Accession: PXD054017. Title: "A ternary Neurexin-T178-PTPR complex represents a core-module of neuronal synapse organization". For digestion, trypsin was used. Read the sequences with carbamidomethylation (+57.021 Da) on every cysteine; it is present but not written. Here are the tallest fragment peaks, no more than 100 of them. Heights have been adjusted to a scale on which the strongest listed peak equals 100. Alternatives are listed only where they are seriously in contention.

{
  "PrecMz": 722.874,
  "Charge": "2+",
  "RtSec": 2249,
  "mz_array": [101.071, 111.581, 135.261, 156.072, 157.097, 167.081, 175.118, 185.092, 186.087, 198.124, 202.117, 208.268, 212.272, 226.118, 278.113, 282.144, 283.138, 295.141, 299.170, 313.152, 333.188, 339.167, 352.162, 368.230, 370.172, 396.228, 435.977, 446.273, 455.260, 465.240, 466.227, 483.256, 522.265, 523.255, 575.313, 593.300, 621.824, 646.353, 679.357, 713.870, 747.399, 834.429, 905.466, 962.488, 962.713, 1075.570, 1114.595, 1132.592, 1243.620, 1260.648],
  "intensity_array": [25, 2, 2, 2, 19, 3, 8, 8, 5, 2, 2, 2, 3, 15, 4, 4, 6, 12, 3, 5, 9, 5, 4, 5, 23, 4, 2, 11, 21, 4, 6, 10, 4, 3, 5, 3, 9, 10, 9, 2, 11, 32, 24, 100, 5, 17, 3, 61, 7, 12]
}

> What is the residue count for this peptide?
15 residues.

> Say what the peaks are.
y1 175.118
y3 333.188
y4 446.273
y5 575.313
y6 646.353
y7 747.399
y8 834.429
y9 905.466
y10 962.488
y11 1075.570
y12 1132.592
y13 1260.648
y14++ 679.357
b2 185.092
b3 313.152
b4 370.172
b5 483.256
y13-NH3 1243.620
y13-H2O++ 621.824
b2-H2O 167.081
b3-H2O 295.141
b4-H2O 352.162
b5-H2O 465.240
b5-NH3 466.227
b6-H2O 522.265
b6-NH3 523.255
b7-H2O 593.300
a2 157.097
a5 455.260
prec-H2O++ 713.870
int QG 186.087
int PQ-CO 198.124
int PQ 226.118
int PQG 283.138
int QGL 299.170
imm Q 101.071

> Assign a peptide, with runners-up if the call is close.
SPQGLGASTAEISAR (prob. 0.99)

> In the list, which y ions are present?
y1, y3, y4, y5, y6, y7, y8, y9, y10, y11, y12, y13 and y14.